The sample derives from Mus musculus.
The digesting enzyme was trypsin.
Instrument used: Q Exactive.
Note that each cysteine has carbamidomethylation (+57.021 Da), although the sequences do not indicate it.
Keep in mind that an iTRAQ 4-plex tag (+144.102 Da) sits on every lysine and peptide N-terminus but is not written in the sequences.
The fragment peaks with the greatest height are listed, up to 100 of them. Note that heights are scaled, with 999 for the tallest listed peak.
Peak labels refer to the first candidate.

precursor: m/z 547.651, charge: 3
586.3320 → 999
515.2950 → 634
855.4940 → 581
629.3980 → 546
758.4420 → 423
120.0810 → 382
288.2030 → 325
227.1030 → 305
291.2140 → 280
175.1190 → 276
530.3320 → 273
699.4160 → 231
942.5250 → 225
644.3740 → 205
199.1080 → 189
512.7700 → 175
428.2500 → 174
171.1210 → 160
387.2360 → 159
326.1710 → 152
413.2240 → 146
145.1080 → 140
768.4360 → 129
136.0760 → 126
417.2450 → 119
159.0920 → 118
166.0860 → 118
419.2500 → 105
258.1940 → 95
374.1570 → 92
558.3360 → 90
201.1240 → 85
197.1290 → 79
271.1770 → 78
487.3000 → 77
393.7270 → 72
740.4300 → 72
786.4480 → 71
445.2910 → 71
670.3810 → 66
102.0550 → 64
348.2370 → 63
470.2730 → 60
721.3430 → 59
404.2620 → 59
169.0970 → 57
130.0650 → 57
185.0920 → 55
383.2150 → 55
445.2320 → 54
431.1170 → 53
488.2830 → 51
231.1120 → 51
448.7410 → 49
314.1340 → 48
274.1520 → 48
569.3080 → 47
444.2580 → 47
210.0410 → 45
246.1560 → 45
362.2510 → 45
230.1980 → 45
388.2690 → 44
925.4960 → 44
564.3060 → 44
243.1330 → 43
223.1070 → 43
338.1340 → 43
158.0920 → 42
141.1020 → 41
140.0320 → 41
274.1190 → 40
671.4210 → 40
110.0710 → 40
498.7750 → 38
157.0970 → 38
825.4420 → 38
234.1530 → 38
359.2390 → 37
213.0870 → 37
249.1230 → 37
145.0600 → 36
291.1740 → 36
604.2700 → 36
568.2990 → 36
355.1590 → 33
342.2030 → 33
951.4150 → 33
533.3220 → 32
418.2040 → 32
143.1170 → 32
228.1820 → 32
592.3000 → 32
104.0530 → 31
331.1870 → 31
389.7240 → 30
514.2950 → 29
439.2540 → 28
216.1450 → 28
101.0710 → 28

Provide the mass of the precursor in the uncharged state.
Result 1639.931 Da; calc: (m/z − 1.00728) × 3.

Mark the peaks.
175.1190 = y1 | 288.2030 = y2 | 417.2450 = y3 | 530.3320 = y4 | 629.3980 = y5 | 758.4420 = y6 | 855.4940 = y7 | 428.2500 = y7++ | 942.5250 = y8 | 258.1940 = b1 | 387.2360 = b2 | 515.2950 = b3 | 586.3320 = b4 | 699.4160 = b5 | 786.4480 = b6 | 158.0920 = y1-NH3 | 271.1770 = y2-NH3 | 740.4300 = y6-H2O | 419.2500 = y7-H2O++ | 925.4960 = y8-NH3 | 569.3080 = b4-NH3 | 768.4360 = b6-H2O | 230.1980 = a1 | 359.2390 = a2 | 487.3000 = a3 | 558.3360 = a4 | 671.4210 = a5 | 157.0970 = internal-SP-CO | 185.0920 = internal-SP | 199.1080 = internal-PE-CO | 201.1240 = internal-LS | 227.1030 = internal-PE | 243.1330 = internal-LE | 314.1340 = internal-SPE | 326.1710 = internal-PEV | 342.2030 = internal-EVL | 439.2540 = internal-PEVL | 568.2990 = internal-PEVLE | 101.0710 = Q immonium | 102.0550 = E immonium | 145.1080 = cleaved tag

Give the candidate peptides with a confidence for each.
{"LEQALSPEVLELR": 0.99}

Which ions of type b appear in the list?
b1, b2, b3, b4, b5 and b6.

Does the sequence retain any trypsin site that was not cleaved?
No, none.

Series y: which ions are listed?
y1, y2, y3, y4, y5, y6, y7 and y8.